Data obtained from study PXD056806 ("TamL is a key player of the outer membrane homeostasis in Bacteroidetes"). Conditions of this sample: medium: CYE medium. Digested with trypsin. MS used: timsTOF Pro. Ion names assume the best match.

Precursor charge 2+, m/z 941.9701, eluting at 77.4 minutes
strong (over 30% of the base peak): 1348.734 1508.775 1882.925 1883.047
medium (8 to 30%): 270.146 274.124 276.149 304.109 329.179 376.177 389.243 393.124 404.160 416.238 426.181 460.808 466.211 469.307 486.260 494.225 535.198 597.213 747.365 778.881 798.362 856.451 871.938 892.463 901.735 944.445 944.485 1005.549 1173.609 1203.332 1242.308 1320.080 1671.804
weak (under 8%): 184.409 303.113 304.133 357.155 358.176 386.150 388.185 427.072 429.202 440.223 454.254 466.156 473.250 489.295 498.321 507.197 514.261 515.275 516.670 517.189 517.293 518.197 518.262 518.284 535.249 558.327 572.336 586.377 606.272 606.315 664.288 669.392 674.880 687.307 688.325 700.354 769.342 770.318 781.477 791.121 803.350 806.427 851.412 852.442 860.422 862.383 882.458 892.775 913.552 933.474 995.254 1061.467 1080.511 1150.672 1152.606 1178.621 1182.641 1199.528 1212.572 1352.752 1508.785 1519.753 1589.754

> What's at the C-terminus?
K (lysine).

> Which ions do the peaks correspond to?
389.24 = y3 +IEK, 518.28 = y4 +E, 892.46 = y8, 1005.55 = y9 +L, 1152.61 = y10 +F, 1348.73 = y12 +PV, 674.88 = y12(2+), 1508.78 = y13 +C(+57.02), 274.12 = b3 +AAM, 535.20 = b5 +TC(+57.02), 357.16 = b4-18, 517.19 = b5-18, 1589.75 = b15-18, 1882.93 = precursor

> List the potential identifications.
{"AAMTC(+57.02)PVFLSLSSEIEK": 0.99}

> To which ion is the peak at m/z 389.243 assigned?
The peak at m/z 389.243 comes from y3, that is, the last 3 residues (IEK), charge 1+.

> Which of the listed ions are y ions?
y3, y4, y8, y9, y10, y12 and y13.

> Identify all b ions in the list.
b3 and b5.